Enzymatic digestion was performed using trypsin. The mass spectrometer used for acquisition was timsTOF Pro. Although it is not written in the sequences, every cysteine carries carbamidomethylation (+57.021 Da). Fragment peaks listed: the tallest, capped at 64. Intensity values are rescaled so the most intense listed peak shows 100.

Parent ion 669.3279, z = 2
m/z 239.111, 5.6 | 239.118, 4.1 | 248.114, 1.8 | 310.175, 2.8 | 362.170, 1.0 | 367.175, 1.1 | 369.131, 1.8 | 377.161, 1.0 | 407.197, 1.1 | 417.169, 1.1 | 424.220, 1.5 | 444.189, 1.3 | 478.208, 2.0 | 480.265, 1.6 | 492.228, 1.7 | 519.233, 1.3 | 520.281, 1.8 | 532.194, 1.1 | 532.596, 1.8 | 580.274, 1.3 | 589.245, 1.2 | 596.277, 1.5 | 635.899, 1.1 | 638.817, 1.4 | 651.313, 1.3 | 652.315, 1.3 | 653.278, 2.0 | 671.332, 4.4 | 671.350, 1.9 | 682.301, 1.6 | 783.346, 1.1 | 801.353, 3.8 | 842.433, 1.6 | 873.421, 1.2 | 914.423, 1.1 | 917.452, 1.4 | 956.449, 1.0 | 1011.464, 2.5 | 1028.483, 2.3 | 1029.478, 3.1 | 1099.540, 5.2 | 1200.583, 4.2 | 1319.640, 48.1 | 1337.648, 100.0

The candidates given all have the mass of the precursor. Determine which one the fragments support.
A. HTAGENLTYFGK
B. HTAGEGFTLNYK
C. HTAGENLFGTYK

It's B: HTAGEGFTLNYK. Matched b and y ions: 7 for A, 11 for B and 9 for C.

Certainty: confident
Marked peaks:
| m/z | ion |
|---|---|
| 239.111 | b_2 |
| 310.175 | y_2 |
| 367.175 | b_4 |
| 407.197 | y_3-NH3 |
| 424.220 | y_3 |
| 478.208 | b_5-H2O |
| 520.281 | y_4-NH3 |
| 596.277 | b_11²⁺ |
| 682.301 | b_7-H2O |
| 783.346 | b_8-H2O |
| 801.353 | b_8 |
| 842.433 | y_7 |
| 914.423 | b_9 |
| 1011.464 | b_10-NH3 |
| 1028.483 | b_10 |
| 1099.540 | y_10 |
| 1200.583 | y_11 |
| 1337.648 | precursor |